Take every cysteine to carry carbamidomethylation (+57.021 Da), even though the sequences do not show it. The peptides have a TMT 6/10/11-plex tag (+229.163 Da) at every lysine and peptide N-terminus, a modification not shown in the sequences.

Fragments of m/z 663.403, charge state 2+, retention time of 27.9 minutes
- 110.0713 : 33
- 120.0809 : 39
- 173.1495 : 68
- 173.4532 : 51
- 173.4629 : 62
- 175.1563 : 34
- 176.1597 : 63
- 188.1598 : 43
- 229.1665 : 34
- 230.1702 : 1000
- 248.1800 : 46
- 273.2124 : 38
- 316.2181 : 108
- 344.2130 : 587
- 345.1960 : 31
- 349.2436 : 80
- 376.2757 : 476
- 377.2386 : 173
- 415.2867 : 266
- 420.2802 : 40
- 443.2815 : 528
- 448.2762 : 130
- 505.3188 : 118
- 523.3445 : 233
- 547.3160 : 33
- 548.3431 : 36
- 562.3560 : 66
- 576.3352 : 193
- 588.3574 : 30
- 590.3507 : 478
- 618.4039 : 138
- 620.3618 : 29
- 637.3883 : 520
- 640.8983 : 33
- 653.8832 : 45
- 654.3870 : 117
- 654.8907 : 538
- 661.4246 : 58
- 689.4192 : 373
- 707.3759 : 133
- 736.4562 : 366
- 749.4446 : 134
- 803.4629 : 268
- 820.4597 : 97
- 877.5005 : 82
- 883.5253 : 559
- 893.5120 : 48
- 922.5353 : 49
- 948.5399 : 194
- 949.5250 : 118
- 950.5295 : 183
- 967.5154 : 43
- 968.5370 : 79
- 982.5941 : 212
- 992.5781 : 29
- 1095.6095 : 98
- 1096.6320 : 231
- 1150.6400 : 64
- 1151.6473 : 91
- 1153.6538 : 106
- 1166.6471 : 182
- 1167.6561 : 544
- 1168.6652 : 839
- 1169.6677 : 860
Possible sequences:
  NVFVNFK	99%
Modifications: only the fixed ones
Backbone bonds with an ion: 6 of 6
Protein: Fibrous sheath-interacting protein 2 (FSIP2, Q5CZC0)
Species: Homo sapiens
Order not fixed by the main ion series: none
Assignments: 120.0809 [F immonium]; 230.1702 [cleaved tag]; 316.2181 [a1]; 344.2130 [b1]; 376.2757 [y1]; 415.2867 [a2]; 443.2815 [b2]; 523.3445 [y2]; 562.3560 [a3]; 590.3507 [b3]; 620.3618 [y3-NH3]; 637.3883 [y3]; 654.8907 [precursor-NH3(2+)]; 661.4246 [a4]; 689.4192 [b4]; 736.4562 [y4]; 803.4629 [b5]; 883.5253 [y5]; 922.5353 [a6]; 950.5295 [b6]; 982.5941 [y6]
Probable co-eluting peptide: FAQMLEK (2+), giving 448.2762 [b2]; 505.3188 [y2]; 576.3352 [b3]; 618.4039 [y3]; 707.3759 [b4]; 749.4446 [y4]; 820.4597 [b5]; 877.5005 [y5]; 948.5399 [y6]

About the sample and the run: The biological source of the sample is Homo sapiens. Sample details: material: sperm from semen; clinical group: normal. Protein cleavage by trypsin. MS2 spectra: HCD, acquired on Orbitrap Fusion.